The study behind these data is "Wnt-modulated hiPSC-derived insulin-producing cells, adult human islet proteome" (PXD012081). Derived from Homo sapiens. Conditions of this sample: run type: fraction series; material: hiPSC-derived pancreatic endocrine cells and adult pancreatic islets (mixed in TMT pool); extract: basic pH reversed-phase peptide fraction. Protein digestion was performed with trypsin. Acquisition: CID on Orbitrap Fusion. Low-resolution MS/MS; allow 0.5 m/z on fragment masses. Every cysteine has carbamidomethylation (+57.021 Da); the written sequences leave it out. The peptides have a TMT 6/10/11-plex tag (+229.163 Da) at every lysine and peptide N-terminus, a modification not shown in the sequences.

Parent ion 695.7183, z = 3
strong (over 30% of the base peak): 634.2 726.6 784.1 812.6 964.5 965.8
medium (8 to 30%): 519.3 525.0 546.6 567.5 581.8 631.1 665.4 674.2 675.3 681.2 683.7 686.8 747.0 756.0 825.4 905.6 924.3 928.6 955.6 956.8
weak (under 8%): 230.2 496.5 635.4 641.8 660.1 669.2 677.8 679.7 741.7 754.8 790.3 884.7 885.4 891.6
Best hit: SSDDKGIVSYLWTR (confidence 99%)
Calculated mass: 2084.1308 Da; Precursor error: +1.1 ppm; Intensity explained: 56%; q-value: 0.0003; Protein: Dyslexia-associated protein KIAA0319-like protein (KIAA0319L, Q8IZA0); Protein positions: 717-730; Measured neutral mass: 2084.133 Da; Order taken from the database: S2-D3, T13-R14
What each peak is: 726.6 -> y10++; 784.1 -> y11++; 812.6 -> b11++; 634.2 -> b4+; 581.8 -> b7++; 519.3 -> b3+ or y8++; 756.0 -> b10++; 631.1 -> b8++; 674.2 -> b9++; 665.4 -> b9-H2O++; 747.0 -> b10-H2O++; 525.0 -> b6++; 905.6 -> b12++; 825.4 -> y6+; 924.3 -> y7+; 635.4 -> b4+ isotope; 885.4 -> y13++; 496.5 -> b5++